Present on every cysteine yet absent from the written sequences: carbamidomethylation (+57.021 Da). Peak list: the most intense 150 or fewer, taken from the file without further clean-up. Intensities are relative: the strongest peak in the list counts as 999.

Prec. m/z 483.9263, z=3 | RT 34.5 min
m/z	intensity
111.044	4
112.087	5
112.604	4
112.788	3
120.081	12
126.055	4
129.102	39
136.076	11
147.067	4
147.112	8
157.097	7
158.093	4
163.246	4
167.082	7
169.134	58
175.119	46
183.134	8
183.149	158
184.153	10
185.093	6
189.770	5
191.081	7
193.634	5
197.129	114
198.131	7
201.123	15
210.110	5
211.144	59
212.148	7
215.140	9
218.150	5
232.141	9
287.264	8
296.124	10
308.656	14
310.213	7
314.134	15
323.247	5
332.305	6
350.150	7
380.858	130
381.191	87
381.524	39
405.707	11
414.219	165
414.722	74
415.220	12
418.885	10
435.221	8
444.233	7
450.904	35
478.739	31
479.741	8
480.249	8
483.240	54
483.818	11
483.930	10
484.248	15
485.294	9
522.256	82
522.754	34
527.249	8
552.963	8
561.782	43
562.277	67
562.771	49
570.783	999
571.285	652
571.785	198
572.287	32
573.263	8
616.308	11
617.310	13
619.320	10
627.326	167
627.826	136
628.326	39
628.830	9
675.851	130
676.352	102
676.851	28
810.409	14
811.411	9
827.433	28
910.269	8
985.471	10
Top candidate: VPLPSEPMNPGRR
ID confidence: 99%
Elemental formula: C62H104N20O18S
Calculated monoisotopic mass: 1448.7558 Da
Error: +0.9 ppm
Source protein: UBX domain-containing protein 11 (UBXN11, Q5T124)
Protein's organism: Homo sapiens
Precursor neutral mass: 1448.757 Da
Fragment ions: {"112.09": "R-NH3 immonium", "157.10": "int PS-CO", "158.09": "y_1-NH3", "167.08": "int PS-H2O", "169.13": "a_2", "175.12": "y_1", "183.15": "int PL-CO", "184.15": "int PL-CO isotope", "185.09": "int PS", "197.13": "b_2", "198.13": "b_2 isotope", "211.14": "int PL", "212.15": "int PL isotope", "296.12": "int PSE-H2O", "310.21": "b_3", "314.13": "int PSE", "380.86": "y_10^3+", "381.19": "y_10^3+ isotope", "381.52": "y_10^3+ 2nd isotope", "405.71": "y_7-NH3^2+", "414.22": "y_7^2+", "414.72": "y_7^2+ isotope", "415.22": "y_7^2+ 2nd isotope", "450.90": "y_12^3+", "478.74": "y_8^2+", "522.26": "y_9^2+", "522.75": "y_9^2+ isotope", "561.78": "y_10-H2O^2+", "570.78": "y_10^2+", "571.29": "y_10^2+ isotope", "571.79": "y_10^2+ 2nd isotope", "572.29": "y_10^2+ 3rd isotope", "627.33": "y_11^2+", "627.83": "y_11^2+ isotope", "628.33": "y_11^2+ 2nd isotope", "628.83": "y_11^2+ 3rd isotope", "675.85": "y_12^2+", "676.35": "y_12^2+ isotope", "676.85": "y_12^2+ 2nd isotope", "810.41": "y_7-NH3", "811.41": "y_7-NH3 isotope", "827.43": "y_7"}

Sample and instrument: Sample: Homo sapiens. The sample was digested using trypsin. The data were collected using HCD fragmentation.